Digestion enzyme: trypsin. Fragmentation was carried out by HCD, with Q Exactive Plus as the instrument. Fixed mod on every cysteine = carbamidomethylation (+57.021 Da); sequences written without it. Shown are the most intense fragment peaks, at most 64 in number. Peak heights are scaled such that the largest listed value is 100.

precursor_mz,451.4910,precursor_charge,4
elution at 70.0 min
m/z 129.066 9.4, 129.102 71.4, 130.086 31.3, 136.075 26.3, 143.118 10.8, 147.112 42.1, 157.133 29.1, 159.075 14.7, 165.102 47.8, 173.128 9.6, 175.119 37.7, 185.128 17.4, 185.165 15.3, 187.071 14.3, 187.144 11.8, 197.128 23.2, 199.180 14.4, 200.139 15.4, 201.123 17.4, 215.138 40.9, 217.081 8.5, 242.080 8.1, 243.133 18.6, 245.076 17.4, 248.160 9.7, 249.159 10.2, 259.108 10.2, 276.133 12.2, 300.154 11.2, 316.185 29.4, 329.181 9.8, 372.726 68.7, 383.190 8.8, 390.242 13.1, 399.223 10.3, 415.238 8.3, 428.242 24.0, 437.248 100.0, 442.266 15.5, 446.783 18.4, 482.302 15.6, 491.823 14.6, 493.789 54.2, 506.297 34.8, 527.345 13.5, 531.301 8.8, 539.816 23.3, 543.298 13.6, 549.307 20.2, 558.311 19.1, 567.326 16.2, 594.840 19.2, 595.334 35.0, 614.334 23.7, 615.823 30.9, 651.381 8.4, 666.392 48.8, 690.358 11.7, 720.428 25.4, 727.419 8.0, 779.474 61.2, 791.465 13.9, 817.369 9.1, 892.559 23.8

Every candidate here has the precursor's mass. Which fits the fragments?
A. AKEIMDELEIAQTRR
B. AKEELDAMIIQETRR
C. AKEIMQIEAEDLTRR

The peptide is AKEIMDELEIAQTRR (A).

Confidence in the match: 99%
Peak identities:
437.25 y7++
372.73 y6++
493.79 y8++
175.12 y1
615.82 y10++
316.19 y5++
428.24 y7-H2O++
614.33 y5-NH3
549.31 y9-H2O++
558.31 y9++
442.27 b4
200.14 b2
543.30 y4-NH3
329.18 b3
817.37 b7
415.24 y3-NH3
727.42 y6-NH3